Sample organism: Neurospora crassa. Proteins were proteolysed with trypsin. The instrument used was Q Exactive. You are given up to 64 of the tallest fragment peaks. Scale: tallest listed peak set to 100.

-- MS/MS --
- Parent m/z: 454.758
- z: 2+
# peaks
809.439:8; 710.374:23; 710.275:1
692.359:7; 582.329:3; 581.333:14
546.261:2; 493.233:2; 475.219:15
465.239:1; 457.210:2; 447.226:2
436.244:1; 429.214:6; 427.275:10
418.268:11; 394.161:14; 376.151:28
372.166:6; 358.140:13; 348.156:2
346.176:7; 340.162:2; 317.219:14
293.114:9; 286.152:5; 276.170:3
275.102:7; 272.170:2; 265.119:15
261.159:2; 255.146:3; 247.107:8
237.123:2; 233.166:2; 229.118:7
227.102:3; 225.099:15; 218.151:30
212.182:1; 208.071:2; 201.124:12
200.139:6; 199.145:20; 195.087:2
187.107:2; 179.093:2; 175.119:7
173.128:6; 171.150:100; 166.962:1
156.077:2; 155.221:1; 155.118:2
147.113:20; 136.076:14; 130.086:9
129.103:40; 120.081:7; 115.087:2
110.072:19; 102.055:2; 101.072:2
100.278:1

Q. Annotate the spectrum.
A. y1 = 147.113, y2 = 218.151, y3 = 317.219, y4 = 418.268, y5 = 581.333, y6 = 710.374, y7 = 809.439, b2 = 199.145, y1-H2O = 129.103, y1-NH3 = 130.086, y2-H2O = 200.139, y2-NH3 = 201.124, y6-H2O = 692.359, a2 = 171.150, VE internal = 229.118, YT-CO internal = 237.123, YT-H2O internal = 247.107, YT internal = 265.119, EY-H2O internal = 275.102, EY internal = 293.114, EYT-H2O internal = 376.151, EYT internal = 394.161, VEYT internal = 493.233, immonium E = 102.055, immonium Y = 136.076

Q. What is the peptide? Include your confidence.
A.
  VVEYTVAK	99%

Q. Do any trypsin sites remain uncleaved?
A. None.

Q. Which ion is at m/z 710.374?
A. The ion at m/z 710.374 is y6, corresponding to the last 6 residues (EYTVAK), charge 1+.